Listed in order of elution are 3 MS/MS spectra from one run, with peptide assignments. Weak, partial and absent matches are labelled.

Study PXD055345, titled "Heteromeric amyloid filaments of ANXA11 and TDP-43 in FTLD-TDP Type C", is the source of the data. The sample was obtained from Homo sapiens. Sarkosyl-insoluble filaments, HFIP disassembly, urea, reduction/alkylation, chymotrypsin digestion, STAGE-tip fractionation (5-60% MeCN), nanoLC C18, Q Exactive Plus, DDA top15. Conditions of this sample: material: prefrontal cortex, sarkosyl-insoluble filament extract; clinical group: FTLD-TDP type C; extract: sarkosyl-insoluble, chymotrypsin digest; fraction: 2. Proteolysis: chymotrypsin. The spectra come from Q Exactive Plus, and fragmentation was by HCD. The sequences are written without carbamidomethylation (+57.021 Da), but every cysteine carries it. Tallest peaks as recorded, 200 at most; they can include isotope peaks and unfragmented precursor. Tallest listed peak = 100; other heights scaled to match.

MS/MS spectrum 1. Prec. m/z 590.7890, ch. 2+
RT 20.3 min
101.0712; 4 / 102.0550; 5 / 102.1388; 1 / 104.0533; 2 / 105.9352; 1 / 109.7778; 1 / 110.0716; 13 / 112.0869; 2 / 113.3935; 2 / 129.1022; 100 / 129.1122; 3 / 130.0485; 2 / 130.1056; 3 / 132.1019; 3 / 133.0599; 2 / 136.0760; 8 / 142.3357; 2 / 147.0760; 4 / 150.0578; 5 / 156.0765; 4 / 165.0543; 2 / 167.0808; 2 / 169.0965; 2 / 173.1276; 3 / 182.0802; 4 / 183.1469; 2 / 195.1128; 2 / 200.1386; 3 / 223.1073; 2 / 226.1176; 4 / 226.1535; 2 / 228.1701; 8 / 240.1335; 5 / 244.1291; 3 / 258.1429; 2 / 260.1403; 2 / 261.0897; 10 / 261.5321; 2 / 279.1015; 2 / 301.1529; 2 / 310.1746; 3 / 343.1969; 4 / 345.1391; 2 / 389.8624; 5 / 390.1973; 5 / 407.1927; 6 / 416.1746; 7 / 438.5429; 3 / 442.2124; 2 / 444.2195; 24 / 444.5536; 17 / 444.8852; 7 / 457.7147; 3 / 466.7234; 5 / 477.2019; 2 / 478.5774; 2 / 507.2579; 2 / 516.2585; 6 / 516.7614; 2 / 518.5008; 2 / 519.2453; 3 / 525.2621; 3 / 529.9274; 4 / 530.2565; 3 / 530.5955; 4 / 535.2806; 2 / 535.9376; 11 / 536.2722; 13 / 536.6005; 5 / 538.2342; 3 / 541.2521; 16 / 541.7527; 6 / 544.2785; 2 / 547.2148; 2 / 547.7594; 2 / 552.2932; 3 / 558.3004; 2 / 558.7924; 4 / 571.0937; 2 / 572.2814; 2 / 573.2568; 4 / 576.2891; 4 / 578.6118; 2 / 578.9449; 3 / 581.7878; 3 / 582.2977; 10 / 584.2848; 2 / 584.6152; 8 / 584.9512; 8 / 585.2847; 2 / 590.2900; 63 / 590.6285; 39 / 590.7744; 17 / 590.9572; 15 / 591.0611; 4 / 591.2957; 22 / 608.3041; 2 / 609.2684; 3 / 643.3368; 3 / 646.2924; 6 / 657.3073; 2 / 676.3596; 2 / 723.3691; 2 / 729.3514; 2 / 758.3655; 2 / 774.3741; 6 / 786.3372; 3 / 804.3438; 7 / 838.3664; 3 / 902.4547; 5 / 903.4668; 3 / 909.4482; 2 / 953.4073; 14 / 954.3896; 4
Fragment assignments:
y1 +M	150.0578
y2 +E	279.1015
y3 +K	407.1927
y4 +M	538.2342
y5 +A	609.2684
y7 +TQ	838.3664
y8 +D	953.4073
y8(2+)	477.2019
y9(2+) +K	541.2521
b2 +VK	228.1701
b3 +D	343.1969
b6 +TQA	643.3368
b7 +M	774.3741
b8 +K	902.4547
b9(2+) +E	516.2585
y2-18	261.0897
b9-18(2+)	507.2579
parent-18(2+)	581.7878
Imm-Q	101.0712
Imm-E	102.0550
Imm-M	104.0533
b9(2+) isotope	516.7614
y9(2+) isotope	541.7527
Best hit: VKDTQAMKEM
Estimated confidence: very strong
Monoisotopic mass: 1179.5628 Da | Mass error: +0.6 ppm | Specificity: one end was not made by the enzyme

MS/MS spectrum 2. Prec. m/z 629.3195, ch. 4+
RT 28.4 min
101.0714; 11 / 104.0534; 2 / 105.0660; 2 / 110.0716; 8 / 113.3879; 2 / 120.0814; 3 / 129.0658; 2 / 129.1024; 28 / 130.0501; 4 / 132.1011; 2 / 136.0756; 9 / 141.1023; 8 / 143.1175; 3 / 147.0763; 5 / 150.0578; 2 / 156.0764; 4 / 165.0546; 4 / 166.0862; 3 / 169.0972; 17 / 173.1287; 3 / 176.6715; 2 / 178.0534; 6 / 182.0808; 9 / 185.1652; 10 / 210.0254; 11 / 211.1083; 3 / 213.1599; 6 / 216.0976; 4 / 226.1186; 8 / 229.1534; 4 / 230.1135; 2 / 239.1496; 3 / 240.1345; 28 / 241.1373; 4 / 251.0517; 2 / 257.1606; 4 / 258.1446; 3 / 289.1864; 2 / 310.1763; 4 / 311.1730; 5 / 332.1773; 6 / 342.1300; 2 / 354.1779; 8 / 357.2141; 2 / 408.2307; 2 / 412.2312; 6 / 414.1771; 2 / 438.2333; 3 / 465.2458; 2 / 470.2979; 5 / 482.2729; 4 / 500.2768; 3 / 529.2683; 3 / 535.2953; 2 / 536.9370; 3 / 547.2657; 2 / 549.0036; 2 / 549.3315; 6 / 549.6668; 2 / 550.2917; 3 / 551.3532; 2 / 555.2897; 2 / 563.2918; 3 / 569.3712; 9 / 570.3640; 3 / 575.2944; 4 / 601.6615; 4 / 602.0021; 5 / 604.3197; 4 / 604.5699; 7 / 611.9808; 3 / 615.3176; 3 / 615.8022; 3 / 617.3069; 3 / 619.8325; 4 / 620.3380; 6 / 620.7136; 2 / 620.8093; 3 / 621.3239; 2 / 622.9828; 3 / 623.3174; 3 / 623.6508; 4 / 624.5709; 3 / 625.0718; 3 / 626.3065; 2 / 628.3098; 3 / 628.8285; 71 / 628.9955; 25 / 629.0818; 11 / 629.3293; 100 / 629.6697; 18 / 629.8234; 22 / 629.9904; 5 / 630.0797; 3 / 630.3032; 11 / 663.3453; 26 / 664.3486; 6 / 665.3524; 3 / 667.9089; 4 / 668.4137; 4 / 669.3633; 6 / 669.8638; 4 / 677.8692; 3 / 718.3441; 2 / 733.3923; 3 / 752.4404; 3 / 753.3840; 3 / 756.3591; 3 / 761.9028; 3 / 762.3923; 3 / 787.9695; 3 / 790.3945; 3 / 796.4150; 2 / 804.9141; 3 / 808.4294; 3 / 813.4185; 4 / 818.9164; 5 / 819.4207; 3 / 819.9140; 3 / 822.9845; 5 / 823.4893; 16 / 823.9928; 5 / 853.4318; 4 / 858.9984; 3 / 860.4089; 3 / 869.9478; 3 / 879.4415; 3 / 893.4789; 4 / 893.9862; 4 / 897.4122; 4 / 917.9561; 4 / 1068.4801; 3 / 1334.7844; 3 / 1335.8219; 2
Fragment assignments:
y1 +Y	182.0808
y2 +K	310.1763
y3 +Q	438.2333
y5 +PQ	663.3453
y5(2+)	332.1773
b2 +VL	213.1599
b4 +EK	470.2979
b5 +V	569.3712
b12(3+)	408.2307
b13(2+) +N[+0.9840]	669.3633
b14(2+) +Q	733.3923
b15(2+) +G	761.9028
b16(2+) +N	818.9164
b17(3+) +S	575.2944
y2-17(2+)	147.0763
y3-17(2+)	211.1083
b5-18	551.3532
b15-17(2+)	753.3840
b17-18(2+)	853.4318
b18-17(2+)	917.9561
a2	185.1652
internal-PAG	226.1186
internal-QPQ	354.1779
internal-EKV	357.2141
internal-PQQK	482.2729
Imm-Q	101.0714
Imm-Y	136.0756
y5 isotope	664.3486
y5 2nd isotope	665.3524
b13(2+) isotope	669.8638
b16(2+) isotope	819.4207
Best hit: VLEKVPAGNRASN[+0.9840]QGNSQPQQKY
Estimated confidence: weak
Alternatives: VLEKVPAGN[+0.9840]RASNQGNSQPQQKY [very weak]

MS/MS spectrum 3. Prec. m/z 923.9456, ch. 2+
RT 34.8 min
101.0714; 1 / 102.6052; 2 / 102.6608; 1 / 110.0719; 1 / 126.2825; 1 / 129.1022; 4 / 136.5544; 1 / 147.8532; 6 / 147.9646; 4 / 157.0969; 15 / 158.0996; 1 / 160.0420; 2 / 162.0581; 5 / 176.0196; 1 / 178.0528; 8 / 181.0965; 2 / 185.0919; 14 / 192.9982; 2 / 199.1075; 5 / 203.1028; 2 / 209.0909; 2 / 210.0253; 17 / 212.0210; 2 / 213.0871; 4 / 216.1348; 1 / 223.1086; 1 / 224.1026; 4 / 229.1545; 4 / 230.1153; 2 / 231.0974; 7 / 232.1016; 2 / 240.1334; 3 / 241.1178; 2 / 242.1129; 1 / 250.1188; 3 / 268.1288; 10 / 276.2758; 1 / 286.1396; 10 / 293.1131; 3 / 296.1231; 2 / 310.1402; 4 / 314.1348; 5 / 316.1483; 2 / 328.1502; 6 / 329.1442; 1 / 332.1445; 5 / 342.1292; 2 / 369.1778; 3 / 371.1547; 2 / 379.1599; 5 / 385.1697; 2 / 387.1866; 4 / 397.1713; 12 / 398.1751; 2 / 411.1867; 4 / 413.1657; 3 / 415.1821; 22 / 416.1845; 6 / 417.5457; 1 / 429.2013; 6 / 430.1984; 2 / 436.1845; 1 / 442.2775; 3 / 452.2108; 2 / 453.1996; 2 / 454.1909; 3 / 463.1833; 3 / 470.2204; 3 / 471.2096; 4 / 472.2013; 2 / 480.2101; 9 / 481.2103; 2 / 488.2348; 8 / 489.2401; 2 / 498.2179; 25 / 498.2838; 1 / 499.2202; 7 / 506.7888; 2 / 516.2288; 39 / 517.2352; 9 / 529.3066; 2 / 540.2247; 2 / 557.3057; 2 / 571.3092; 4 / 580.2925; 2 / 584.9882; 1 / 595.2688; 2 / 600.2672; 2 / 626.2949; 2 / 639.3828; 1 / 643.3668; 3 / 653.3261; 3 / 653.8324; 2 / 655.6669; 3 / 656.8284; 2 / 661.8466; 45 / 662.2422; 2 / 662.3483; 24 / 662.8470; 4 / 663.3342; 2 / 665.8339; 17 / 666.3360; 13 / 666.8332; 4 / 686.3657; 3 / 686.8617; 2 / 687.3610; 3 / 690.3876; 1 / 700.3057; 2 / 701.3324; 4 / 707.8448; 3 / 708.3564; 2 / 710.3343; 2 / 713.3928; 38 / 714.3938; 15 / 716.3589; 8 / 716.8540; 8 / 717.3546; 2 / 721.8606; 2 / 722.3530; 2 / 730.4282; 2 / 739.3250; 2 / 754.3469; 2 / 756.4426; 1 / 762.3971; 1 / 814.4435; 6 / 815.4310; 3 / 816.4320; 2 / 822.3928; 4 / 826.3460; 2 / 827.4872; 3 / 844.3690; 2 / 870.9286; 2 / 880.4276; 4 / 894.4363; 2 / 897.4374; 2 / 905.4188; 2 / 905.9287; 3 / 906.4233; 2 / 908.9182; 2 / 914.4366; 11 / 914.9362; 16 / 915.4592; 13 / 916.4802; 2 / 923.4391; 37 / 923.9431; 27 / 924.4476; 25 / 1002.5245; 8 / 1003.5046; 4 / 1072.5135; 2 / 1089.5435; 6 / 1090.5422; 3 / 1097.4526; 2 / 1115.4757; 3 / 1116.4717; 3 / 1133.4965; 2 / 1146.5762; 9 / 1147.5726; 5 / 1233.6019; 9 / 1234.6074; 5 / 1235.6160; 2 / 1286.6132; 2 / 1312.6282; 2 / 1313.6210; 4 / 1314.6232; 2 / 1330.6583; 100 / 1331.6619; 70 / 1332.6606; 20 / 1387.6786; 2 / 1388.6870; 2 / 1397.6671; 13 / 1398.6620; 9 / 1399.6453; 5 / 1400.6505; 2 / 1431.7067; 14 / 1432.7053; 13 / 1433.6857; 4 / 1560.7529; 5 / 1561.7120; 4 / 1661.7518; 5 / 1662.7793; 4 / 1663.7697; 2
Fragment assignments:
y2 +PL	229.1545
y4 +GR	442.2775
y5 +S	529.3066
y7 +PS	713.3928
y8 +T	814.4435
y10 +ST	1002.5245
y11 +S	1089.5435
y12 +G	1146.5762
y13 +S	1233.6019
y14 +P	1330.6583
y14(2+)	665.8339
y15 +T	1431.7067
y15(2+)	716.3589
y16 +E	1560.7529
b2 +SP	185.0919
b3 +T	286.1396
b4 +E	415.1821
b5 +T	516.2288
b9	844.3690
b12 +STT	1133.4965
y14-17	1313.6210
y14-18(2+)	656.8284
y15-17(2+)	707.8448
y17-18(2+)	822.3928
y18-18(2+)	870.9286
b3-18	268.1288
b4-18	397.1713
b5-18	498.2179
b6-18	595.2688
b8-18	739.3250
b12-18	1115.4757
a2	157.0969
a4	387.1866
a5	488.2348
parent-18(2+)	914.4366
parent-17(2+)	914.9362
parent(2+)	923.4391
internal-PT-18	181.0965
internal-PT	199.1075
internal-TT	203.1028
internal-TE-18	213.0871
internal-PSG-18	224.1026
internal-TE	231.0974
internal-PSG	242.1129
internal-PTE-18	310.1402
internal-TET-18	314.1348
internal-PTE	328.1502
internal-PSGS	329.1442
internal-TET	332.1445
internal-PTET	429.2013
a2 isotope	158.0996
internal-TE isotope	232.1016
b4-18 isotope	398.1751
b4 isotope	416.1845
a5 isotope	489.2401
b5-18 isotope	499.2202
b5 isotope	517.2352
y14(2+) isotope	666.3360
y14(2+) 2nd isotope	666.8332
y7 isotope	714.3938
y15(2+) isotope	716.8540
y15(2+) 2nd isotope	717.3546
parent(2+) isotope	923.9431
parent(2+) 2nd isotope	924.4476
y11 isotope	1090.5422
b12-18 isotope	1116.4717
y12 isotope	1147.5726
y13 isotope	1234.6074
y13 2nd isotope	1235.6160
y14-17 isotope	1314.6232
y14 isotope	1331.6619
y14 2nd isotope	1332.6606
y15 isotope	1432.7053
Best hit: SPTETPSGSSTTPSSGRPL via the M+1 peak
Estimated confidence: very strong
Monoisotopic mass: 1844.8752 Da